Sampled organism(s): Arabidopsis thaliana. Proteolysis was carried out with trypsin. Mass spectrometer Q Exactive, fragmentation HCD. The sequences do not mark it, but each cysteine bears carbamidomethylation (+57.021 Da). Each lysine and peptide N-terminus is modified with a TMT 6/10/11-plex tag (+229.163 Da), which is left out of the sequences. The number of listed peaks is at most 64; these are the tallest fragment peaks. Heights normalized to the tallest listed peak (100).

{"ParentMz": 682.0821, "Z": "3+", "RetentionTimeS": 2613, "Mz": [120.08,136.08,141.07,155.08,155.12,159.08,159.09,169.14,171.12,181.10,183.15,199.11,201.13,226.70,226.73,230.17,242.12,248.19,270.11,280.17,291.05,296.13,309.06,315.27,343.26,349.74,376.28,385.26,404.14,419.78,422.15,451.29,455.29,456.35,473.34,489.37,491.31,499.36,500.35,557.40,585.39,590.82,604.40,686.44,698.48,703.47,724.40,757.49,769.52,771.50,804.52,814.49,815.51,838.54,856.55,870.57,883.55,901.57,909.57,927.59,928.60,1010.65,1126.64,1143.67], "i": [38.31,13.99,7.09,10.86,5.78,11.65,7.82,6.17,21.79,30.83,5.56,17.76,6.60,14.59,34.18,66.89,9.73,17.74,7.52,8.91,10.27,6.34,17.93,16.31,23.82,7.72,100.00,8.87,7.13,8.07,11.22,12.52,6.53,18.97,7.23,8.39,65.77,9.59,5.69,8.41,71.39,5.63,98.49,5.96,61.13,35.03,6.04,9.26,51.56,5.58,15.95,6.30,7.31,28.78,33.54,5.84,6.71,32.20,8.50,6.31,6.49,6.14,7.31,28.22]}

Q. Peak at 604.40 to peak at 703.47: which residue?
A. Taking the difference yields 99.07, in agreement with valine (V), residue mass 99.07.

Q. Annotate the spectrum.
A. y1 +K at 376.28; y2 +D at 491.31; y3 +L at 604.40; y4 +V at 703.47; y5 +T at 804.52; y6 +P at 901.57; y6 2+ at 451.29; b1 +L at 343.26; b2 +L at 456.35; b3 +E at 585.39; b4 +L at 698.48; b5 +A at 769.52; b6 +S at 856.55; b7 +A at 927.59; b9 +TD at 1143.67; y4-NH3 at 686.44; b6-H2O at 838.54; b7-H2O at 909.57; a1 at 315.27; a3 at 557.40; int(AS-H2O) at 141.07; int(AS) at 159.08; int(PT-CO) at 171.12; int(PT-H2O) at 181.10; int(PT) at 199.11; int(TV) at 201.13; cleaved tag at 230.17; b7 isotope at 928.60

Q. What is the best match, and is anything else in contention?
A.
#1 LLELASATDPTVLDK	99%

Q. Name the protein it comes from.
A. Protein THYLAKOID FORMATION 1, chloroplastic (THF1, Q9SKT0), residues 210 to 224.

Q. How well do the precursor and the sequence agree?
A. Calc. m/z 682.0696, error +18.4 ppm.

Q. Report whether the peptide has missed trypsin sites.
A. Missed sites: 0.

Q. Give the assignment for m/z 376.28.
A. The ion at m/z 376.28 is y1, corresponding to the last residue (K), charge 1+.